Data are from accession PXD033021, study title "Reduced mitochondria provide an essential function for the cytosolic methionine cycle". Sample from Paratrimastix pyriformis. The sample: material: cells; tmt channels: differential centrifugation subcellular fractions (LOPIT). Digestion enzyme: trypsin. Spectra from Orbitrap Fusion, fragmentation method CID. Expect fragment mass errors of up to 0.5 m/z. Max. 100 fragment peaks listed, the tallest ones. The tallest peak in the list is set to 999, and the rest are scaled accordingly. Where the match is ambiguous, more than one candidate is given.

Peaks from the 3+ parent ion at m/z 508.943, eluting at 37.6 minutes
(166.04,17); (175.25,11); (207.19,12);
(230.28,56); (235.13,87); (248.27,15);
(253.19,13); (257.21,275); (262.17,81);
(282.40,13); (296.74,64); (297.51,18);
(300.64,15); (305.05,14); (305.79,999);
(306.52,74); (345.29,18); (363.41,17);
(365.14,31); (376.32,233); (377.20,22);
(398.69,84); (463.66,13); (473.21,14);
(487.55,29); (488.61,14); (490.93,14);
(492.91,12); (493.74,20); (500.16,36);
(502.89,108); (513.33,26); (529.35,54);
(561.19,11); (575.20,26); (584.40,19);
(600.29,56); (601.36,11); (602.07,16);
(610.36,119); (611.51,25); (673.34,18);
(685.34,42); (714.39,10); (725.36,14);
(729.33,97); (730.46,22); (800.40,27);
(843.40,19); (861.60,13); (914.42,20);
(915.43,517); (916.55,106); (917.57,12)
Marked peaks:
m/z 257.21: y2^2
m/z 305.79: y3^2
m/z 376.32: y1
m/z 377.20: y1 isotope
m/z 398.69: y5^2
m/z 502.89: parent-H2O^3
m/z 513.33: y2
m/z 529.35: b4
m/z 575.20: b10^2
m/z 600.29: b5
m/z 601.36: b5 isotope
m/z 610.36: y3
m/z 611.51: y3 isotope
m/z 729.33: b6
m/z 730.46: b6 isotope
m/z 800.40: b7
m/z 915.43: b8
m/z 916.55: b8 isotope
Best hit: [TMT6plex]-GGANAEADPHK[TMT6plex] [secure]
Molecular formula: C59[13C]8H107N17[15N]2O21
Monoisotopic mass: 1523.8098 Da
Cleavages seen: 7 of 10
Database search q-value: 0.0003
Source protein: Highly reducing polyketide synthase sdnO (PAPYR_8743, A0ABQ8UFG9)
Protein's organism: Paratrimastix pyriformis
Order not fixed by the main ion series: G1-N4